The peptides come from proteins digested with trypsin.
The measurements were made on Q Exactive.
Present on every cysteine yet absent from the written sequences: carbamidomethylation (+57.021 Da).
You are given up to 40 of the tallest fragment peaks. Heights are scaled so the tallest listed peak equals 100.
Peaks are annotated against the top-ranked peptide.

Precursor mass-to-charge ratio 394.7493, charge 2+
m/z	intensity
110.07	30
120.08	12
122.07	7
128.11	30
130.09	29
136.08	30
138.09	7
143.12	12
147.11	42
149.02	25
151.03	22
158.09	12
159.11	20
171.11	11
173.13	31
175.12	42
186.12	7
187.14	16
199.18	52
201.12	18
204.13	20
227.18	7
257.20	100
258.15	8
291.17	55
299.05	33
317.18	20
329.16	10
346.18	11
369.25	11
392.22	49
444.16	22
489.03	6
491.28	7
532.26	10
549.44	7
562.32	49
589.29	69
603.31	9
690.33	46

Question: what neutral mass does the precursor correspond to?
Result 787.484 Da; calc: (m/z − 1.00728) × 2.

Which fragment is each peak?
147.11 y1+, 204.13 y2+, 291.17 y3+, 392.22 y4+, 491.28 y5+, 562.32 y6+, 227.18 b2+, 130.09 y1-NH3+, 186.12 y2-H2O+, 199.18 a2+

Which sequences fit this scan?
IIAVTSGK (99%)
Looks chimeric with: VTGWGNR, 2+, precursor 395.21. Ions: 175.12 y1+, 201.12 b2+, 258.15 b3+, 346.18 y3+, 532.26 y4+, 589.29 y5+, 690.33 y6+